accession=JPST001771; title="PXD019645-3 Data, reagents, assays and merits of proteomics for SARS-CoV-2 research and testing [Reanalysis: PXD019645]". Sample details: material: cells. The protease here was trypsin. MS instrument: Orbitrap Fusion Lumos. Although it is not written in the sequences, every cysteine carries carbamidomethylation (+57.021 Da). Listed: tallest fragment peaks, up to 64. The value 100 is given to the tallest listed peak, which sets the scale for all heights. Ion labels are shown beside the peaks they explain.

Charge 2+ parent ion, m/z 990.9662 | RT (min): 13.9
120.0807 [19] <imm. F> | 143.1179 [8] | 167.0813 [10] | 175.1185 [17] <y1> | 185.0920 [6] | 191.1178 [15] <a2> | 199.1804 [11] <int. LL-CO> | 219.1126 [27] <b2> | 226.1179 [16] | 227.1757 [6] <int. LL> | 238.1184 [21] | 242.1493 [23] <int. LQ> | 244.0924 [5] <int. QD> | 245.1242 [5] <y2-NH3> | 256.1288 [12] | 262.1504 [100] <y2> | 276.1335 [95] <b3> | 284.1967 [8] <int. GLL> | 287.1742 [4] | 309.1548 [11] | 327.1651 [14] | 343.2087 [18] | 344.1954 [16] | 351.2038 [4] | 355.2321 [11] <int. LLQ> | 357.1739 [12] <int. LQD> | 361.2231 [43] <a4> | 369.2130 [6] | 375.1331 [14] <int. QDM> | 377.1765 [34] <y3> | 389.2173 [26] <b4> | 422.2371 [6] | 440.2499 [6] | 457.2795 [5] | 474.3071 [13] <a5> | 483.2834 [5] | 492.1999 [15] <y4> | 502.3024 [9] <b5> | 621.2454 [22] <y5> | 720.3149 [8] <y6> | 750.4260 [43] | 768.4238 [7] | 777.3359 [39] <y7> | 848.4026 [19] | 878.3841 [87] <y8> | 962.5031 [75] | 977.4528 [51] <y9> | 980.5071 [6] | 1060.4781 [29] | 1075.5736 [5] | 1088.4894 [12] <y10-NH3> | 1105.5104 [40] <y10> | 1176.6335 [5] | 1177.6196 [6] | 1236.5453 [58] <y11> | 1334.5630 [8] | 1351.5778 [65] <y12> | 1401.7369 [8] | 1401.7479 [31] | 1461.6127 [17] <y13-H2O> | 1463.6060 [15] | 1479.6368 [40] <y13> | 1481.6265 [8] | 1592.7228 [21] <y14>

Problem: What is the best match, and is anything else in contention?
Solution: FAGLLQDMQVTGVEDDSR (0.99)

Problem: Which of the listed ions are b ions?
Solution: b2, b3, b4 and b5.

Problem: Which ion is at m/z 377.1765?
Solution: The signal at m/z 377.1765 corresponds to y3, namely the last 3 residues (DSR), charge 1+.